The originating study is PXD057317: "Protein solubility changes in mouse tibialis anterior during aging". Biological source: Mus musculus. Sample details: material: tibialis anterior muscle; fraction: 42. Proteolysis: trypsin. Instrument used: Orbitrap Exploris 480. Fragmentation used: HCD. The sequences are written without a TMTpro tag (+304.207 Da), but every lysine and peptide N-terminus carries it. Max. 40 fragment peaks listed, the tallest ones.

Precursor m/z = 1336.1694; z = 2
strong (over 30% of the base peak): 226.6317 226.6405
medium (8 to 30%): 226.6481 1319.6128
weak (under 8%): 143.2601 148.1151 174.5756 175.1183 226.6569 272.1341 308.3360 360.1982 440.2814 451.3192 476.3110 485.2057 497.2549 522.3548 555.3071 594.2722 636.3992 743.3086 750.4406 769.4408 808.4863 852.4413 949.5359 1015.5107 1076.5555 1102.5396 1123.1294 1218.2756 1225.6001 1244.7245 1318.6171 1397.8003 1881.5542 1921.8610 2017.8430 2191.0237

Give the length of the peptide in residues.
A total of 18 residues.

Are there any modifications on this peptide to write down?
Yes, this peptide carries oxidation on M8 and oxidation on M10.

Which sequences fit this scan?
YSTLMDSM(+15.99)NM(+15.99)VLAQNNAK
Estimated confidence: confident, 98%

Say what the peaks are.
y1 = 451.3192, y2 = 522.3548, y3 = 636.3992, y4 = 750.4406, y6 = 949.5359, b2 = 555.3071, b4 = 769.4408, b6 = 1015.5107, b7 = 1102.5396, y9-CH4SO = 1244.7245, a1 = 440.2814